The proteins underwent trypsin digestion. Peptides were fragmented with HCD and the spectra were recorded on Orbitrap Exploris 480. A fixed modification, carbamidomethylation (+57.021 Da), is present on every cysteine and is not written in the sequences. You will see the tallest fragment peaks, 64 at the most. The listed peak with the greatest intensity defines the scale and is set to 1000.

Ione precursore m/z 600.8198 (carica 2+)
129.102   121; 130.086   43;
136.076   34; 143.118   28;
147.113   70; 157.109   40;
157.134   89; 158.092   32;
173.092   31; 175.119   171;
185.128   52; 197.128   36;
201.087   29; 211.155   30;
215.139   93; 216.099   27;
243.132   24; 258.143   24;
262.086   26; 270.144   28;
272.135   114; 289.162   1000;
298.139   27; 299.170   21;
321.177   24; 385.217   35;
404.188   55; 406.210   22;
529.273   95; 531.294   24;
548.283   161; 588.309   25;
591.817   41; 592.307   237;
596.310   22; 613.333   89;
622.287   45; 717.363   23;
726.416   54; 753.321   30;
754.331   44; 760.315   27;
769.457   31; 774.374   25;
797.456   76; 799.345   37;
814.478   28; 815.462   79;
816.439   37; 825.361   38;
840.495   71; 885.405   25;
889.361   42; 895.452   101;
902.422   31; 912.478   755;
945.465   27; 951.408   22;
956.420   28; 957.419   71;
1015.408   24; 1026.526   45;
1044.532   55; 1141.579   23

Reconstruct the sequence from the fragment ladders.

The precursor sits at m/z 600.8198 with charge 2+, so the neutral mass is 1199.625 Da.

The y series is read from the C-terminus and starts from water plus a proton (19.018):
y1 175.119: +156.101 = R
y2 289.162: +114.043 = N
y3 404.188: +115.026 = a mass that would fit D
y5 588.309: +184.121 = perhaps A + L/I (order unknown)
y6 717.363: +129.054 = E
y8 945.465: +228.102 = perhaps D + L/I, or E + V, or M + P, or N + N (order unknown)
y9 1044.532: +99.067 = V
Delta mass, final y ion to intact peptide (MH+): 156.10 = R

Reading the b ions from the N-terminus, with a proton (1.007) as the start:
b? 385.217: +384.210 = an open gap
b? 613.333: +228.116 = perhaps D + L/I, or E + V (order unknown)
b? 726.416: +113.083 = L/I
b? 797.456: +71.040 = A
b? 912.478: +115.022 = a mass that would fit D
b? 1026.526: +114.048 = N
Last b ion to MH+ minus water: 156.10 = R

The complement of y 945.465 lies 129.04 from b 385.217: E
The complement of y 717.363 lies 99.06 from b 385.217: V

Putting the steps together: RVEVELA<gap 115.022>NR. This is not a full sequence. Each L may be isoleucine.

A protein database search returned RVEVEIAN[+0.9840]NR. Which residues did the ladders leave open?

N[+0.9840] accounts for the 115.022 gap (calc. 115.027).
Peptide mass: 1199.626 Da (calculated).

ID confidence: very high, 99%
Peak annotations:
- 157.11: y1-H2O
- 157.13: IA-CO internal
- 158.09: y1-NH3
- 175.12: y1
- 185.13: IA internal
- 215.14: EI-CO internal
- 243.13: EI internal
- 272.14: y2-NH3
- 289.16: y2
- 385.22: b3
- 404.19: y3
- 588.31: y5
- 591.82: precursor-H2O++
- 592.31: precursor-NH3++
- 596.31: b5-NH3
- 613.33: b5
- 717.36: y6
- 726.42: b6
- 769.46: a7
- 797.46: b7
- 895.45: b8-NH3
- 912.48: b8
- 945.47: y8
- 1026.53: b9
- 1044.53: y9